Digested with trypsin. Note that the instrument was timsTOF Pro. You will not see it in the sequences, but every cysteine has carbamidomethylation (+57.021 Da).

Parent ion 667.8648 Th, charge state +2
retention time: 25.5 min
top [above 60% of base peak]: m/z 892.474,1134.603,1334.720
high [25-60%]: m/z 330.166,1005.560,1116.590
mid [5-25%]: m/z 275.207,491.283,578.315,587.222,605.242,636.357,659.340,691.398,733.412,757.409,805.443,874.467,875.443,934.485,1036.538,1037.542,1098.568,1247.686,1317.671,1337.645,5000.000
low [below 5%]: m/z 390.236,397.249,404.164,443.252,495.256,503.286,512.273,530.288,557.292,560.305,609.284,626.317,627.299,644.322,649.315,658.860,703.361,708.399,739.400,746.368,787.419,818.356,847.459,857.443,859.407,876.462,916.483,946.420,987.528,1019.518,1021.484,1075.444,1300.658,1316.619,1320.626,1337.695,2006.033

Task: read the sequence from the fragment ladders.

At charge 2+, a precursor m/z of 667.8648 gives a neutral mass of 1333.715 Da.

With water plus a proton (19.018) as the starting point, the y ladder from the C-terminus reads:
y2 275.207: +256.189 = perhaps K + K
y3 390.236: +115.029 = D
y4 491.283: +101.047 = T
y5 578.315: +87.032 = S
y6 691.398: +113.083 = L/I
y7 805.443: +114.045 = N
y(n) 1134.603: +329.160 = residues left unassigned
y(n) 1247.686: +113.083 = L/I
Between the last y ion and the whole peptide (MH+): 87.04 = S

b series (read from the N-terminus; start 1.007, a proton):
b(n) 530.288: +529.281 = residues left unassigned
b(n) 644.322: +114.034 = N
b(n) 757.409: +113.087 = L/I

Together the steps give SL{329.160}NLSTD{256.189}, with each open stretch written as its mass. Read L as L or I.

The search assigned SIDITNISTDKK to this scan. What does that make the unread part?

329.160: DIT, 329.159 by calculation
256.189: KK, 256.190 by calculation
Whole peptide: calculated 1333.709 Da, measured 1333.715.

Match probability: 0.99
Ions assigned: 275.207 = y2; 330.166 = DIT internal; 390.236 = y3; 443.252 = IDIT internal; 491.283 = y4; 512.273 = b5-H2O; 530.288 = b5; 560.305 = y5-H2O; 578.315 = y5; 626.317 = b6-H2O; 627.299 = b6-NH3; 644.322 = b6; 658.860 = precursor-H2O++; 691.398 = y6; 739.400 = b7-H2O; 757.409 = b7; 805.443 = y7; 1116.590 = y10-H2O; 1134.603 = y10; 1247.686 = y11; 1334.720 = precursor